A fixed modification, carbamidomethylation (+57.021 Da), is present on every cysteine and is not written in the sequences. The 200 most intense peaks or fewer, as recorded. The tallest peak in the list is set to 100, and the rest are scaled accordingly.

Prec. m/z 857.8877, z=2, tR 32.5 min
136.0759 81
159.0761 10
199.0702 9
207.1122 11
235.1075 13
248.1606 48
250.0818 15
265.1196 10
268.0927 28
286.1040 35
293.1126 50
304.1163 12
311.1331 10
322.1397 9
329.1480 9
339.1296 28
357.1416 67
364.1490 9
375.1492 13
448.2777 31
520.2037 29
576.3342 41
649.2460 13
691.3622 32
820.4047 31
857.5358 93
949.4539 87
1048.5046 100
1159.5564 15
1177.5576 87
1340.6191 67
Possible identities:
1. ESSAYEVEEDGATVTK: firm
Mods: none; Monoisotopic mass: 1713.7581 Da; Precursor mass error: +1.6 ppm; Bond coverage: 10 of 15; Observed mass: 1713.761 Da; Order not shown by the fragments: E1-S3, G11-A12, T13-V14, T15-K16
Marked peaks:
imm. Y	136.0759
internal-SA	159.0761
b2-H2O	199.0702
internal-AY-CO	207.1122
internal-AY	235.1075
y2	248.1606
internal-YE-CO	265.1196
b3-H2O	286.1040
internal-YE	293.1126
b3	304.1163
internal-SAY	322.1397
b4-H2O	357.1416
internal-AYE	364.1490
b4	375.1492
y4	448.2777
b5-H2O	520.2037
y6	576.3342
b6-H2O	649.2460
y7	691.3622
y8	820.4047
y9	949.4539
y10	1048.5046
y11-H2O	1159.5564
y11	1177.5576
y12	1340.6191

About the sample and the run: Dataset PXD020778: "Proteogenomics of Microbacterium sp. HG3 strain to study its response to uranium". Source organism: Microbacterium sp. Experimental condition: strain: HG3. For digestion, trypsin was used. Instrument used: Q Exactive HF.